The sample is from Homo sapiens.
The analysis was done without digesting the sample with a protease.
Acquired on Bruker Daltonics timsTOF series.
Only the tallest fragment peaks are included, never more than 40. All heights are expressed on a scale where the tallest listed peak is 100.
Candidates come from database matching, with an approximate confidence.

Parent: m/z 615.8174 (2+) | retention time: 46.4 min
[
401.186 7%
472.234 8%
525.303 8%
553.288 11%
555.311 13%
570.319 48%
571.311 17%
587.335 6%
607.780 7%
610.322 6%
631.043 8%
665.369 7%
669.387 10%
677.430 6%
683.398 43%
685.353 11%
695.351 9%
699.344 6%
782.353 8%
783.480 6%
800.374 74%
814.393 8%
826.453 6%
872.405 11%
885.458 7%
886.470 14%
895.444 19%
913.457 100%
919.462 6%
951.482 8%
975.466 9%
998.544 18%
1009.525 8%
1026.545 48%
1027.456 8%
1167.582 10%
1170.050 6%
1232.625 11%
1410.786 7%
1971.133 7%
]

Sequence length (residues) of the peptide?
The peptide is 10 residues long.

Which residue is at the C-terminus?
W (tryptophan).

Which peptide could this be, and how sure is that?
DEVKVNDLLW (confident)

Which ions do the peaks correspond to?
472.234 b4
571.311 b5
685.353 b6
800.374 b7
913.457 b8
1026.545 b9
553.288 b5-H2O
782.353 b7-H2O
895.444 b8-H2O
1009.525 b9-NH3
885.458 a8
998.544 a9

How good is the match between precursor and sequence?
The computed m/z is 615.8219; the error is therefore -7.3 ppm.